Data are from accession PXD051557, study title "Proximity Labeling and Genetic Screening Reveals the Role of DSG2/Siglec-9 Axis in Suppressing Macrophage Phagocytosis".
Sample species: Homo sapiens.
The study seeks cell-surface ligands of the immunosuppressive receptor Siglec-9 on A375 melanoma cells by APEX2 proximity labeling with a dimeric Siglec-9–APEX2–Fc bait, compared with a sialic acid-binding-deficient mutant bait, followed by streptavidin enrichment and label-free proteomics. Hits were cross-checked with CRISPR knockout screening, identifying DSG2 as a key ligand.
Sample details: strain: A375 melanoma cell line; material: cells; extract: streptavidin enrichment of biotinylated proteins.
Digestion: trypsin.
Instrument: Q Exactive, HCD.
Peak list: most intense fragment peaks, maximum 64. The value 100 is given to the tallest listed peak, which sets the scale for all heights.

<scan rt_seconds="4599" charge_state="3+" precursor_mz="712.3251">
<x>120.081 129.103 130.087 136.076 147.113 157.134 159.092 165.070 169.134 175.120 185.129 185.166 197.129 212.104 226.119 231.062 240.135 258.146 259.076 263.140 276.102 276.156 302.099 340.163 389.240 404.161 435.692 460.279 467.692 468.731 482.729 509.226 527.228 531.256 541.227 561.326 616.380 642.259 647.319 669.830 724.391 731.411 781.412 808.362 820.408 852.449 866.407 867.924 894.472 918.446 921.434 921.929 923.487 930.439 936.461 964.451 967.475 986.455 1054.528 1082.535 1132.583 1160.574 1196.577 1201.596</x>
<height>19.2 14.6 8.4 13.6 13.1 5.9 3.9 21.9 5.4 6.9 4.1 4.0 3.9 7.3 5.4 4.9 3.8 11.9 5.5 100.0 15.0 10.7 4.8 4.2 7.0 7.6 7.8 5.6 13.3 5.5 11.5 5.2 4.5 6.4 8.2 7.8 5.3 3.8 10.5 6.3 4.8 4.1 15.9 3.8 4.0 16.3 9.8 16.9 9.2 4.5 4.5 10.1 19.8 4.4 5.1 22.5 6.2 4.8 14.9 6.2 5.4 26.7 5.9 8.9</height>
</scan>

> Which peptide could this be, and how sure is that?
M[Oxidation]QQYTEHFMAAGYTAIEK
Match probability: 99%

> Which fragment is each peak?
y9 = 923.487 | imm F = 120.081 | y8 = 852.449 | y7 = 781.412 | b2 = 276.102 | y10 = 1054.528 | y1-H2O = 129.103 | imm Y = 136.076 | b7++ = 467.692 | y1 = 147.113 | y2-H2O = 258.146 | y2 = 276.156 | y16-NH3++ = 921.929 | y15++ = 866.407 | y11 = 1201.596 | y1-NH3 = 130.087 | b8++ = 541.227 | y5 = 561.326 | b3 = 404.161 | b2-CH4SO = 212.104 | y3 = 389.240 | y12++ = 669.830 | AI-CO internal = 157.134 | y4 = 460.279 | b2-NH3 = 259.076 | y6 = 724.391 | y16-H2O++ = 921.434 | y16++ = 930.439 | b3-CH4SO = 340.163 | AI internal = 185.129 | b10++ = 642.259

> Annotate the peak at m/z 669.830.
For m/z 669.830, the assignment is y12++: the last 12 residues (HFMAAGYTAIEK), charge 2+.

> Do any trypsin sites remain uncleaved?
Zero missed sites.